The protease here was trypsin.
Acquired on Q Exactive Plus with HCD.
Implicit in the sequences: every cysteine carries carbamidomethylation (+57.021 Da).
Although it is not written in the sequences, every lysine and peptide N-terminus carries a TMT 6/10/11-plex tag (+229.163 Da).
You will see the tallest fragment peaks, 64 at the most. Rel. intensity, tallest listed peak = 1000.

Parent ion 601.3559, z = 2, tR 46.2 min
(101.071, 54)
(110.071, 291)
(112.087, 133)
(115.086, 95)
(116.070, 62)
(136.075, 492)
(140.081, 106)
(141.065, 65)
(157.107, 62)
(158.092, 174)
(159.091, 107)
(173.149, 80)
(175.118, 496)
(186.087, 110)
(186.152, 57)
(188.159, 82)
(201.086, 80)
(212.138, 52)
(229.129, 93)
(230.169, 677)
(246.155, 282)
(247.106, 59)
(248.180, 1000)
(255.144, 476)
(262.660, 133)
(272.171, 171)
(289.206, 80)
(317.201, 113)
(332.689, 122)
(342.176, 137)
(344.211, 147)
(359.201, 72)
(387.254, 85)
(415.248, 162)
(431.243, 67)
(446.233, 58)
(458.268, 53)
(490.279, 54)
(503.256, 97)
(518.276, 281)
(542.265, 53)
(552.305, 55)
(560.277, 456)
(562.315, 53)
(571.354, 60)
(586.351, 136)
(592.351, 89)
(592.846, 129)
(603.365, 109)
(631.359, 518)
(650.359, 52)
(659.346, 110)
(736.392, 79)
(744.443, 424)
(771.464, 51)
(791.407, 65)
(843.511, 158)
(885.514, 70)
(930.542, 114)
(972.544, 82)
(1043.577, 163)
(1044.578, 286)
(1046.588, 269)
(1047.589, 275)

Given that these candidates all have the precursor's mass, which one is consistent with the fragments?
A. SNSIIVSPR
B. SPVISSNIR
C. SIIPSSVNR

Candidate A. A count of matched b and y ions gives 14 for A, 3 for B and 4 for C.

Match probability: 0.99
Labelled peaks: 175.118: y1, 272.171: y2, 359.201: y3, 458.268: y4, 571.354: y5, 771.464: y7, 885.514: y8, 317.201: b1, 431.243: b2, 518.276: b3, 631.359: b4, 744.443: b5, 843.511: b6, 930.542: b7, 157.107: y1-H2O, 158.092: y1-NH3, 255.144: y2-NH3, 342.176: y3-NH3, 289.206: a1, 490.279: a3, 603.365: a4, 592.351: precursor-H2O++, 592.846: precursor-NH3++, 112.087: imm R-NH3, 230.169: tag ion